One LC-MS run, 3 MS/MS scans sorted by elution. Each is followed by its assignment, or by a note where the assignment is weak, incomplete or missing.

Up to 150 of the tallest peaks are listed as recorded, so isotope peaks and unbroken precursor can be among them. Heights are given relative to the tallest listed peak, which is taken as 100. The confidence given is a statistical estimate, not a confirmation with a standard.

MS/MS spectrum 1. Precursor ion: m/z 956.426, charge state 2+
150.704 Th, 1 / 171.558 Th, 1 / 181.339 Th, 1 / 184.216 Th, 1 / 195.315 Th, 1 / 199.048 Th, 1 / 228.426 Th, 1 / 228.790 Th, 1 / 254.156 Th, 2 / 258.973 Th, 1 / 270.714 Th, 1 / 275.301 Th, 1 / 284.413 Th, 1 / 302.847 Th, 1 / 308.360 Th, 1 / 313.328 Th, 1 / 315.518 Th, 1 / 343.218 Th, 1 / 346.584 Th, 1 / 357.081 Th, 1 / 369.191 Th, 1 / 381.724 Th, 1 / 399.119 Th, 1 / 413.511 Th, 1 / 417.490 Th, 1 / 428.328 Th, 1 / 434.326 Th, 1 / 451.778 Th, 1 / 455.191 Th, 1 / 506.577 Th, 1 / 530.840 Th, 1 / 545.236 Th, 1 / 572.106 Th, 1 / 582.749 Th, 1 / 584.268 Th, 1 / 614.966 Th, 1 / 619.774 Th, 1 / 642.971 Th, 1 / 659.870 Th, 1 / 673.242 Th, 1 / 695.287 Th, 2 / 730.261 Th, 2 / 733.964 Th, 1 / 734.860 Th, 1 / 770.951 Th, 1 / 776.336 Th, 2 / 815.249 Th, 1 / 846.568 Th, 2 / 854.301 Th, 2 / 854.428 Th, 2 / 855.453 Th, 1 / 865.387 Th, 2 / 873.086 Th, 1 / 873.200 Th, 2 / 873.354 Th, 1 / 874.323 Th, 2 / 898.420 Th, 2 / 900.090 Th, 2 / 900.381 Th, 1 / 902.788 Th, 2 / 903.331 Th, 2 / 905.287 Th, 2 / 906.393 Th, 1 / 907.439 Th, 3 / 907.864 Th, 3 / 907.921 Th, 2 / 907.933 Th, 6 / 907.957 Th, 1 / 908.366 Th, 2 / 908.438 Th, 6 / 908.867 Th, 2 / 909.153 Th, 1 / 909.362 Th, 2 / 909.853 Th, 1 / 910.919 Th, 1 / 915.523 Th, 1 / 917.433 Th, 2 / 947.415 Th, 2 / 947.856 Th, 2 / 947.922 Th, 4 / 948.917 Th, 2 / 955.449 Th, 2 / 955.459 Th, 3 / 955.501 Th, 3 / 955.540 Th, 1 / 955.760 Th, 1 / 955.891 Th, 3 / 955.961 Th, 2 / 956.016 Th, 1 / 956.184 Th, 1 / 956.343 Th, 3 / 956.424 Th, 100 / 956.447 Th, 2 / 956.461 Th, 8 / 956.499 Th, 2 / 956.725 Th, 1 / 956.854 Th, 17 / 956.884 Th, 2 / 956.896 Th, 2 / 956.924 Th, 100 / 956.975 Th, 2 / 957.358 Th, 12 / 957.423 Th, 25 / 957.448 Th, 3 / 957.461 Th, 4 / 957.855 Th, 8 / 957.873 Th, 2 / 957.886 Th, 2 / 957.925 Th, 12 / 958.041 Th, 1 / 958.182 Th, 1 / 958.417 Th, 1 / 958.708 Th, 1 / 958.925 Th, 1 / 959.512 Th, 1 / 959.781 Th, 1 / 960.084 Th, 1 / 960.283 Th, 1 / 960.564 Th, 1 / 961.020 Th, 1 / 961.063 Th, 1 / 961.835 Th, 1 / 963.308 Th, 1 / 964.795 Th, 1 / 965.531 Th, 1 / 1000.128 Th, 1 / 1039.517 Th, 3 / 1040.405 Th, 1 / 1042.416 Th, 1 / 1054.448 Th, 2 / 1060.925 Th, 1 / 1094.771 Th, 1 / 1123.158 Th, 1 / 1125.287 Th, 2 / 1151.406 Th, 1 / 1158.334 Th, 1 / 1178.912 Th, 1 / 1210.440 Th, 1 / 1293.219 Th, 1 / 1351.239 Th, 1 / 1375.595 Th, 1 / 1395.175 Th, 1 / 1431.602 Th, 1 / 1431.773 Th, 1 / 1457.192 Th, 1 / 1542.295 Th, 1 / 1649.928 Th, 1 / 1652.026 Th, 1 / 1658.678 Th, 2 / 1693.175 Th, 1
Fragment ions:
* 854.428 = y8
* 1658.678 = y16
* 254.156 = b2 +RP
* 369.191 = b3 +D
* 673.242 = b5 +HS(ph)
* 730.261 = b6 +G
* 874.323 = b8 +GS
* 695.287 = y14-NH3++
* 776.336 = b8-H3PO4
* 1040.405 = b10-H2O
* 907.439 = precursor-H3PO4++
* 947.415 = precursor-H2O++
* 947.922 = precursor-NH3++
* 907.933 = precursor-H3PO4++ isotope
* 908.438 = precursor-H3PO4++ 2nd isotope
First choice: RPDHS(ph)GGSPSPPTSEPAR
How sure: 0.80
Could also be: RPDHSGGS(ph)PSPPTSEPAR, probability 0.10
Same sequence; the site is what is uncertain.

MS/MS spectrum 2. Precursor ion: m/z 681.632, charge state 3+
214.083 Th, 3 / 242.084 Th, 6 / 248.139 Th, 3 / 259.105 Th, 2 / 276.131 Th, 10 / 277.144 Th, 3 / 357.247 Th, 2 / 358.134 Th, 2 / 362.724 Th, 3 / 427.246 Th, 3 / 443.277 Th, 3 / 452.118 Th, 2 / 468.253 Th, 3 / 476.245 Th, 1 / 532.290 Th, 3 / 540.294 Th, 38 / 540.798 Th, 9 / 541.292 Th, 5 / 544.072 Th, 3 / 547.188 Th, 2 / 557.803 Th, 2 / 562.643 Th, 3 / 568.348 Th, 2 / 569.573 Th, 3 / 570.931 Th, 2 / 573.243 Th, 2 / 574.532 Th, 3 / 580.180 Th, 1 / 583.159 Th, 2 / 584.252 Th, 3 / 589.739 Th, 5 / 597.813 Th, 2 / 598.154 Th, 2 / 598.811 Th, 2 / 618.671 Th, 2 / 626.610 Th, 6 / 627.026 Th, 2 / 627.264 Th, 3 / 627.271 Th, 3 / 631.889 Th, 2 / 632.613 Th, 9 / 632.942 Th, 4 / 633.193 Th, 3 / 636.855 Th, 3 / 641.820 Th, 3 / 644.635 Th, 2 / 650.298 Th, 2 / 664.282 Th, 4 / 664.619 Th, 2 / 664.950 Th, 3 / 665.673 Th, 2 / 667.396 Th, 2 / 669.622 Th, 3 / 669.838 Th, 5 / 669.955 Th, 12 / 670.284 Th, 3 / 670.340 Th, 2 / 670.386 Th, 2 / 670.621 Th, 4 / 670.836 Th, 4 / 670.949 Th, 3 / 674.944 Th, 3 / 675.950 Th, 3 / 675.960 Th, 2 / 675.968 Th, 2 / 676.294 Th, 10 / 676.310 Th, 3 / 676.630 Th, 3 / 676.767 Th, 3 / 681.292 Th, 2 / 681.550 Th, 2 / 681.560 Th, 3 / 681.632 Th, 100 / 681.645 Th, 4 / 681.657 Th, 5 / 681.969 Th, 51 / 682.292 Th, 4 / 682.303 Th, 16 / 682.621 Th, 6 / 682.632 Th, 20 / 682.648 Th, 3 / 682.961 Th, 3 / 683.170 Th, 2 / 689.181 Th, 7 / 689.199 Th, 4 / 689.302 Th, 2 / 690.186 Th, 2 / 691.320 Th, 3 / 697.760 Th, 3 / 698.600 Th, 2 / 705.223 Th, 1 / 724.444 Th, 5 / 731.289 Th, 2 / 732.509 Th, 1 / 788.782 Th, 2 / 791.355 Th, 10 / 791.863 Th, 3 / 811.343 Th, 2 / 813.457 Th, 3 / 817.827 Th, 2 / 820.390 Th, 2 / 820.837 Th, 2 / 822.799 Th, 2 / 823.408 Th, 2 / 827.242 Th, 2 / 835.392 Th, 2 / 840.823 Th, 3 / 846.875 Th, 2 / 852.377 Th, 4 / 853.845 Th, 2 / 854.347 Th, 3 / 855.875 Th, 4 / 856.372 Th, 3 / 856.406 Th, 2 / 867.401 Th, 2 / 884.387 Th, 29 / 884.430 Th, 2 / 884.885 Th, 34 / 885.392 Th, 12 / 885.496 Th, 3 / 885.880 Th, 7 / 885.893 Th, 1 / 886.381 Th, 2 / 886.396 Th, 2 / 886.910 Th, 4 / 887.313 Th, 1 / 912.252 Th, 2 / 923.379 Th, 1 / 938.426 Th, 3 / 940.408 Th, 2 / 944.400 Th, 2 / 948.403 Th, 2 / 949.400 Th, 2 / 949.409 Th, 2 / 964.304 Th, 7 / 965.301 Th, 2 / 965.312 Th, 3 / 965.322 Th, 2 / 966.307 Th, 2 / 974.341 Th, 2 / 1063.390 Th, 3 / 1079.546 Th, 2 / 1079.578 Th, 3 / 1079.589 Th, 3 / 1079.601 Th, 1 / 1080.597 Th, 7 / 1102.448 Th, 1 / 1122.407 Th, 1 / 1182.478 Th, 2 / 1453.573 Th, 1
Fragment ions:
* 568.348 = y5
* 724.444 = y6 +R
* 362.724 = y6++
* 427.246 = y7++ +E
* 1079.589 = y9 +PE
* 540.294 = y9++
* 597.813 = y10++ +D
* 669.838 = y12++ +GS
* 791.355 = y13++ +Y(ph)
* 855.875 = y14++ +E
* 884.387 = y15++ +G
* 948.403 = y16++ +Q
* 632.613 = y16+++
* 276.131 = b2 +FQ
* 705.223 = b5 +GEY(ph)
* 964.304 = b8 +GSD
* 846.875 = y14-H2O++
* 259.105 = b2-NH3
* 248.139 = a2
* 675.960 = precursor-NH3+++
* 681.632 = precursor+++
* 540.798 = y9++ isotope
* 632.942 = y16+++ isotope
* 670.340 = y12++ isotope
* 681.969 = precursor+++ isotope
* 682.303 = precursor+++ 2nd isotope
* 682.632 = precursor+++ 3rd isotope
* 791.863 = y13++ isotope
* 856.372 = y14++ isotope
* 884.885 = y15++ isotope
* 885.392 = y15++ 2nd isotope
* 885.893 = y15++ 3rd isotope
* 965.301 = b8 isotope
* 965.312 = b8 isotope
* 966.307 = b8 2nd isotope
First choice: FQGEY(ph)GSDPEERPPNLK
How sure: 0.98

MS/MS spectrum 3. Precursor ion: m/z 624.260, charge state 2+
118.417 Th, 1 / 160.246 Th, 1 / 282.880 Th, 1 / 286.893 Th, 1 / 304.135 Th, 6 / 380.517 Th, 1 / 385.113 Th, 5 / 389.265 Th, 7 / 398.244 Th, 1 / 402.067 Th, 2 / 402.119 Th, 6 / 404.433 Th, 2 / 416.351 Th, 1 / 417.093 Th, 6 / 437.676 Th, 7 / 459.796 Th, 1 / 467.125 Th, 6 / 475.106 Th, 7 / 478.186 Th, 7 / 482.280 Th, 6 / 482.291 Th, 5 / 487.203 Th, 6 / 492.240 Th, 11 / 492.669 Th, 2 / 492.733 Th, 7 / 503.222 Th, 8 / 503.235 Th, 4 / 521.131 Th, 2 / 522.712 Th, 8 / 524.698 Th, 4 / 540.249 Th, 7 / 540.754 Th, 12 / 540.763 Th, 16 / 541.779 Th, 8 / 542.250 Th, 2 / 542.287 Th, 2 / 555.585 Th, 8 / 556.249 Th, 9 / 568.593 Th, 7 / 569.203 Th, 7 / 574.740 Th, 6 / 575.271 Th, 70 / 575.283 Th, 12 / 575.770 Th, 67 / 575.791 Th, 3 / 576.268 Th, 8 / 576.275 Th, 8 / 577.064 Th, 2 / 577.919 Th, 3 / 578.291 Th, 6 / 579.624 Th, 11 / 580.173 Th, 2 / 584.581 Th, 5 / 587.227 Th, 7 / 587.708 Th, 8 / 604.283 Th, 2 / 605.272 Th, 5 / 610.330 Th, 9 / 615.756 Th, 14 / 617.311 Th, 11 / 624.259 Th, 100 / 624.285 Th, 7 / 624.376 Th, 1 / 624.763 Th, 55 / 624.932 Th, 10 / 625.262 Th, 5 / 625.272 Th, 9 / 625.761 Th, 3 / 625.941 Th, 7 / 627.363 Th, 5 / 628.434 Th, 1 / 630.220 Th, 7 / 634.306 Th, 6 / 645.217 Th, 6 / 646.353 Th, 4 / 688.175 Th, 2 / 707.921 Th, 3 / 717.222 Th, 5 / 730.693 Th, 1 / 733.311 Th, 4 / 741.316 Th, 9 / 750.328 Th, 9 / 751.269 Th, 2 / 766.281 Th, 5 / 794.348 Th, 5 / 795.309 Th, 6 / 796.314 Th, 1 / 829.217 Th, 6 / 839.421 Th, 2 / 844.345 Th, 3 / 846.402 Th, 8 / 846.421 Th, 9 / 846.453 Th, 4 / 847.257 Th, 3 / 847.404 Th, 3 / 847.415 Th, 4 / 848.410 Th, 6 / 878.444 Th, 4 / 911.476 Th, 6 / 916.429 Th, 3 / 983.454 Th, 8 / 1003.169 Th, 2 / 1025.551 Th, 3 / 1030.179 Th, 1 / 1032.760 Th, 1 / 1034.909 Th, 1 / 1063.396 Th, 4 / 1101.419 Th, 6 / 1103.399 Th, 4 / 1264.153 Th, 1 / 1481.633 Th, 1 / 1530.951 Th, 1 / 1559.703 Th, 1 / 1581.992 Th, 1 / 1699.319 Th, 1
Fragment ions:
* 503.222 = y3 +Y(ph)LK
* 604.283 = y4 +T
* 733.311 = y5 +E
* 846.402 = y6 +I
* 983.454 = y7 +H
* 492.240 = y7++
* 540.763 = y8++ +P
* 402.119 = b3 +S(ph)PH
* 1101.419 = b8
* 304.135 = b3-H3PO4
* 575.271 = precursor-H3PO4++
* 615.756 = precursor-NH3++
* 624.259 = precursor++
* 578.291 = int. PHIET
* 575.770 = precursor-H3PO4++ isotope
* 576.268 = precursor-H3PO4++ 2nd isotope
* 576.275 = precursor-H3PO4++ 2nd isotope
* 624.763 = precursor++ isotope
* 625.262 = precursor++ 2nd isotope
* 625.761 = precursor++ 3rd isotope
First choice: S(ph)PHIETY(ph)LK
How sure: 0.99

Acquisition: Sample from Homo sapiens. Sample details: strain: HEK293T; material: cell lysate; extract: TiO2 phosphopeptide enrichment. Protease: trypsin.